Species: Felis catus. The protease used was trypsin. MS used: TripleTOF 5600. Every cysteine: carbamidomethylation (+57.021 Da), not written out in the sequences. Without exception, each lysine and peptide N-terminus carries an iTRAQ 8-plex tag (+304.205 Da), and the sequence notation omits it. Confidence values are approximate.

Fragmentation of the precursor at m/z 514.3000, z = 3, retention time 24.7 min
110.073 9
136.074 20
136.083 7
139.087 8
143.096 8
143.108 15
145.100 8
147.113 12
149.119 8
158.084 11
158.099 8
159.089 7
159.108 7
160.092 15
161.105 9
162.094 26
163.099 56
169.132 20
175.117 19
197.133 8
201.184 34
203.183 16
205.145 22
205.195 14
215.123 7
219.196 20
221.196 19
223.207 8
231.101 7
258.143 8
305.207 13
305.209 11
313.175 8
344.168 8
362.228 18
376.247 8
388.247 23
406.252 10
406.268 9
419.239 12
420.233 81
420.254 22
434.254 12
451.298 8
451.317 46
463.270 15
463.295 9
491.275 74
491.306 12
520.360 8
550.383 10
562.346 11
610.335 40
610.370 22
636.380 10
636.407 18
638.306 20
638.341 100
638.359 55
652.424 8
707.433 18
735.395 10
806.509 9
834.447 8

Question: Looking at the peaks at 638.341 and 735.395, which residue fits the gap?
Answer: The residue mass of proline (P) is 97.053, which matches the gap of 97.054.

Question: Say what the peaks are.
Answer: 451.317 is y1 +K, 707.433 is y4 +AGQ, 806.509 is y5 +V, 420.233 is b1 +D, 491.275 is b2 +A, 638.341 is b3 +F, 735.395 is b4 +P, 562.346 is y2-NH3, 305.209 is intact tag

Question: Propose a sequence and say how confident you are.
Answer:
1) DAFPVAGQK (99%)

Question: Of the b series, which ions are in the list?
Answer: b1, b2, b3 and b4.

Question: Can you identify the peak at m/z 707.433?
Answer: At m/z 707.433 the ion is y4, which denotes the last 4 residues (AGQK), charge 1+.

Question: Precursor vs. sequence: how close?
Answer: Error in ppm: -5.8 (calculated m/z 514.3030).